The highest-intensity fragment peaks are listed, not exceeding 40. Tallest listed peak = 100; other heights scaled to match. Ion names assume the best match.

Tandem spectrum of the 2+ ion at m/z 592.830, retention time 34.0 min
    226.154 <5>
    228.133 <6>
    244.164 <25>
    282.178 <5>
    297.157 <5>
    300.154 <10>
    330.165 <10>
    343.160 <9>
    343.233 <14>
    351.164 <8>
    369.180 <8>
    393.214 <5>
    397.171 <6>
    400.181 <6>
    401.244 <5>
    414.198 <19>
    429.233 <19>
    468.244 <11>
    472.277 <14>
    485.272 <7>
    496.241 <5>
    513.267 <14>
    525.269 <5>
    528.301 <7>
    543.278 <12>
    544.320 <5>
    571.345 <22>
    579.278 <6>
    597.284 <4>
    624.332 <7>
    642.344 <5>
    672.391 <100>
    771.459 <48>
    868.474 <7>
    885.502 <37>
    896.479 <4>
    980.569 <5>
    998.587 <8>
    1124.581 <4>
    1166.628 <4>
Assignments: 226.154: y2-H2O | 228.133: int. LN | 244.164: y2 | 300.154: b3 | 330.165: int. TVE | 343.160: int. DLN | 343.233: y3 | 397.171: b4-NH3 | 414.198: b4 | 429.233: int. VTVE | 472.277: y4 | 485.272: a5 | 496.241: b5-NH3 | 513.267: b5 | 571.345: y5 | 597.284: b6-NH3 | 672.391: y6 | 771.459: y7 | 868.474: y8-NH3 | 885.502: y8 | 980.569: y9-H2O | 998.587: y9
Proposed sequence: ADLNVTVEVPK
Confidence: 99%
Modified residues: none
Molecular formula: C52H89N13O18
Monoisotopic mass: 1183.6449 Da
Backbone bonds with an ion: 8 of 10
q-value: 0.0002
Specificity: one end was not made by the enzyme

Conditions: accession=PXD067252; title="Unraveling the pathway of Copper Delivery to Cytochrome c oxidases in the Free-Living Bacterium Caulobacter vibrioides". Biological source: Caulobacter vibrioides NA1000. Conditions of this sample: strain: NA1000; material: whole cells. Enzyme: trypsin. Acquisition was done on timsTOF Pro.